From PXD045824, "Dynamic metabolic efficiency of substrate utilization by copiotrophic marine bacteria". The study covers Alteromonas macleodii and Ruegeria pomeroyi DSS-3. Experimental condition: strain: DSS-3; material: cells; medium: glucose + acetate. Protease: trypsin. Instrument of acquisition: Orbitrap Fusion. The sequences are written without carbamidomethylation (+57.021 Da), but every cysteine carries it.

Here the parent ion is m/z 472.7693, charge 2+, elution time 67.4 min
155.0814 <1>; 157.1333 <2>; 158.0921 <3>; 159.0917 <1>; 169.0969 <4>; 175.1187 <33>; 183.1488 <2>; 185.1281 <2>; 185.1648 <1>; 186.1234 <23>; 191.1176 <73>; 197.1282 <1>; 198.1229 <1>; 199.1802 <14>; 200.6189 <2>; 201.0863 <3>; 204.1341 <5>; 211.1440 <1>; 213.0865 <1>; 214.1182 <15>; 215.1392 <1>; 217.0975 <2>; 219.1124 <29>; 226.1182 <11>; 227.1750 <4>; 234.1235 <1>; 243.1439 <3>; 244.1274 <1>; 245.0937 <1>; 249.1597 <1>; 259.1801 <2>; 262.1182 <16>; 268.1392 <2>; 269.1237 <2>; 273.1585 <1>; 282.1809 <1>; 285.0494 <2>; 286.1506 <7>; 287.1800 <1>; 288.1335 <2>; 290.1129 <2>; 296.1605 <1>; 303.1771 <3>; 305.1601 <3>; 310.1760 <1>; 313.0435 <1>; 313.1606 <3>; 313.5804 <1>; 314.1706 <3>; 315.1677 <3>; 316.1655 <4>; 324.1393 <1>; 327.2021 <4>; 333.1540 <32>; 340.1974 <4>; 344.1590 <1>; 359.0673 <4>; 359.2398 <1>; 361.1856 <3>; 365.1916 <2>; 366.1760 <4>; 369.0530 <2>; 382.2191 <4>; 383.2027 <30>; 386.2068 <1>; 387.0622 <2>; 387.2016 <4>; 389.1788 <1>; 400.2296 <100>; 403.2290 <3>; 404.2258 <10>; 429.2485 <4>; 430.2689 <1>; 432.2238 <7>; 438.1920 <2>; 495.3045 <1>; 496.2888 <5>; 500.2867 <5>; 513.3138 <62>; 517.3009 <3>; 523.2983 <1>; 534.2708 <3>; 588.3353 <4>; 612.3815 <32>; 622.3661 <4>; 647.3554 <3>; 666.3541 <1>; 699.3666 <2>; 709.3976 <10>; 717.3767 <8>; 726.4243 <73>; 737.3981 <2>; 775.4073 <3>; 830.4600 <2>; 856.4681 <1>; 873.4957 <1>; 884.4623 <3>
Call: AFNVIPQR [confident]
PTMs: none; Calculated mass: 943.5240 Da; Precursor error: +0.1 ppm; Intensity explained: 78%; Bonds covered: 7 of 7; Species: Ruegeria pomeroyi; Measured neutral mass: 943.524 Da; Residues whose order the peaks leave open: none
Ions assigned:
y3	400.2296
y6	726.4243
a2	191.1176
y4	513.3138
y1	175.1187
y5	612.3815
b3	333.1540
y3-NH3	383.2027
b2	219.1124
internal NV-CO	186.1234
internal FN	262.1182
internal NV	214.1182
internal PQ	226.1182
a4	404.2258
y6-NH3	709.3976
y2-NH3	286.1506
b4	432.2238
y4-NH3	496.2888
y3-H2O	382.2191
internal NVI	327.2021
internal FNV	361.1856
y1-NH3	158.0921
y2	303.1771
a3	305.1601
internal IP-CO	183.1488
internal PQ-CO	198.1229
y7-NH3	856.4681
internal IP	211.1440
internal FN-CO	234.1235
y7	873.4957
y4-H2O	495.3045
Probable second peptide in the scan: LLEALAEGK (2+, m/z 472.28): y2 204.1341, b2 227.1750, y5 517.3009, y6 588.3353, y7 717.3767, y8 830.4600